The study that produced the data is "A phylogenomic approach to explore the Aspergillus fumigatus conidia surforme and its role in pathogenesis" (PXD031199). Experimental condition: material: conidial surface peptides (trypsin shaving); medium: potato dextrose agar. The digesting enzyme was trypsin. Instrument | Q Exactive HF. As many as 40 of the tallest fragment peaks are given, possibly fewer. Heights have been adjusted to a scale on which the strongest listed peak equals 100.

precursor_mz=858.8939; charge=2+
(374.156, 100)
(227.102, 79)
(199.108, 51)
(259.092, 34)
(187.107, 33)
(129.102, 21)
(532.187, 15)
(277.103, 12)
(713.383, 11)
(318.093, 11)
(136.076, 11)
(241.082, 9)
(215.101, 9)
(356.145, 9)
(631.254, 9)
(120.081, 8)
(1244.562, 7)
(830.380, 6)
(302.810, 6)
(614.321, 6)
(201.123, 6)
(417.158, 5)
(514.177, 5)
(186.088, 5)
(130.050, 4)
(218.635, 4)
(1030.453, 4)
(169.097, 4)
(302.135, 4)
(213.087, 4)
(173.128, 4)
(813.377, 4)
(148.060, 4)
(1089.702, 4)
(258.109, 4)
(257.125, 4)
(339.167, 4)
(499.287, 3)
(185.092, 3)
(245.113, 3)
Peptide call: DVSDDVKAGEIDVPEE (prob. 99%)
Elemental formula: C71H113N17O32; Calculated mass: 1715.7738 Da; Backbone bonds with an ion: 10 of 15; Stretches of unproven order: D1-V2, K7-A8, G9-D12
Labelled peaks: y3 = 374.16 | internal PE = 227.10 | internal PE-CO = 199.11 | y2-H2O = 259.09 | a2 = 187.11 | b5 = 532.19 | y2 = 277.10 | internal SDD = 318.09 | b2 = 215.10 | y3-H2O = 356.15 | b6 = 631.25 | b12 = 1244.56 | b8 = 830.38 | b4 = 417.16 | b5-H2O = 514.18 | y1-H2O = 130.05 | b3 = 302.14 | y1 = 148.06 | internal AGE = 258.11